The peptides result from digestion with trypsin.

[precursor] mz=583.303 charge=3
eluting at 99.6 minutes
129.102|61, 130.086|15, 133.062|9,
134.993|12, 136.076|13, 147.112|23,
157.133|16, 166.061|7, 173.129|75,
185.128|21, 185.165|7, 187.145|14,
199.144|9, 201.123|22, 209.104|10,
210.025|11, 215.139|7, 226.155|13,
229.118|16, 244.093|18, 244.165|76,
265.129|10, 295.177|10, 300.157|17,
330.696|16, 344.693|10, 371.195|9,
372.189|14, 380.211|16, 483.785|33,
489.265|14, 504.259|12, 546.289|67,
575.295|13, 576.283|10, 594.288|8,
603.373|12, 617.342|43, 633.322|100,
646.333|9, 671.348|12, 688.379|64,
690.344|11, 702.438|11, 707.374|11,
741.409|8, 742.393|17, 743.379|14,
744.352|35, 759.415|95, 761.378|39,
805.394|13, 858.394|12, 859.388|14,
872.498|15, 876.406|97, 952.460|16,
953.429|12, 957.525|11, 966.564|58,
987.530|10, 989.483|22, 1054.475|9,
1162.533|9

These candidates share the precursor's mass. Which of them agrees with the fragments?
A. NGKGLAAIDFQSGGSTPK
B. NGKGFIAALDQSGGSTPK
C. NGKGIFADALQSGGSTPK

B, which is NGKGFIAALDQSGGSTPK.

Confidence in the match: 99%
Fragment annotation: 633.322: y7 | 876.406: y9 | 759.415: b8 | 244.165: y2 | 546.289: y6 | 688.379: b7 | 129.102: y1-H2O | 617.342: b6 | 761.378: y8 | 744.352: y8-NH3 | 147.112: y1 | 989.483: y10 | 201.123: int. LD-CO | 185.128: int. IA | 244.093: int. DQ | 742.393: b8-NH3 | 300.157: int. ALD | 229.118: int. LD | 380.211: b8++ | 157.133: int. IA-CO | 872.498: b9 | 130.086: y1-NH3 | 372.189: y8-H2O++ | 489.265: y5 | 859.388: y9-NH3 | 226.155: y2-H2O | 858.394: y9-H2O | 504.259: b5 | 671.348: b7-NH3 | 344.693: b7++ | 987.530: b10 | 371.195: int. AALD | 741.409: b8-H2O